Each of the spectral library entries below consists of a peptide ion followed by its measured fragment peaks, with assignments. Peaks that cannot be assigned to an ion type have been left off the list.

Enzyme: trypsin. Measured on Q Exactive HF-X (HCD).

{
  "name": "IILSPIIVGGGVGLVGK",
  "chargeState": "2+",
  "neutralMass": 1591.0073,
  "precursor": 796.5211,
  "mz": [1365.86,1252.78,1165.74,1068.70,955.60,842.52,743.45,686.43,637.44,629.41,626.89,583.38,572.38,524.35,506.34,496.36,480.33,473.32,427.30,423.30,416.29,411.27,409.29,399.30,383.27,340.26,324.23,322.25,314.21,303.21,298.18,296.20,280.17,270.19,227.18,213.16,211.15,204.14,201.13,199.18,186.13,185.17,183.15,183.11,173.13,171.12,147.11,143.12,130.09,129.10],
  "intensity": [23,29,83,7,35,51,55,11,7,5,5,24,3,9,3,5,2,8,18,6,2,14,5,4,9,28,15,2,12,8,11,8,4,2,100,15,22,14,21,71,4,13,16,2,3,2,5,2,2,7],
  "ion": ["y15","y14","y13","y12","y11","y10","y9","y8","b6","y7","y14^2","y13^2","y6","b5","b5-18","a5","internal PIIVG","y5","b4","internal PIIV","y4","internal ILSP","b4-18","a4","internal IIVG","b3","internal PII","b3-18","internal ILS","y3","internal LSP","internal ILS-18","internal LSP-18","internal IVG","b2","internal IV","internal PI","y2","internal LS","a2","y2-18","internal IV-28","internal PI-28","internal LS-18","internal LS-28","internal GL","y1","internal GL-28","y1-17","y1-18"]
}
Match probability: 0.99

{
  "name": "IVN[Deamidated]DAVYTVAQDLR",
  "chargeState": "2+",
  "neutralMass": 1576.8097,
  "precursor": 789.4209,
  "mz": [1365.68,1250.66,1135.62,1064.59,965.52,802.45,732.88,701.40,613.33,602.33,585.33,531.30,514.26,496.25,486.26,443.22,403.24,401.17,330.13,328.19,302.10,288.21,244.10,231.06,213.16,201.13,187.07,185.17,175.12,136.08,101.07],
  "intensity": [63,7,23,26,85,32,5,13,4,22,5,5,14,3,6,6,4,27,7,4,32,30,9,9,38,6,6,100,8,7,4],
  "ion": ["y12","y11","y10","y9","y8","y7","y13^2","y6","b6","y5","a6","y4","b5","b5-18","a5","b4","y3","internal VN[Deamidated]DA","internal VN[Deamidated]D","b3","internal N[Deamidated]DA","y2","internal QD","internal N[Deamidated]D","b2","internal TV","internal DA","a2","y1","Imm-Y","Imm-Q"]
}
Match probability: 0.99

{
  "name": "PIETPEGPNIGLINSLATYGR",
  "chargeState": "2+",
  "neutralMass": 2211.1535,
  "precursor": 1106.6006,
  "mz": [1771.96,1545.86,1488.83,1277.73,1164.65,1098.08,1097.59,1048.54,994.55,886.48,881.46,773.43,767.42,724.36,706.36,680.38,667.34,649.33,608.31,567.30,496.26,441.24,423.23,413.25,395.21,340.19,284.13,232.14,227.18,211.15,199.18,183.15,175.12,136.08],
  "intensity": [62,35,33,15,76,25,28,15,22,100,32,8,9,13,7,8,16,6,16,26,20,66,16,8,14,50,9,24,20,45,13,58,19,7],
  "ion": ["y17","y15","y14","y12","y11","precursor-17^2","precursor-18^2","b10","y9","y17^2","y8","y15^2","y7","b7","b7-18","y6","b6","b6-18","internal PEGPNI","y5","y4","b4","b4-18","a4","y3","b3","internal PEG","y2","internal LI","b2","internal LI-28","a2","y1","Imm-Y"]
}
Match probability: 0.99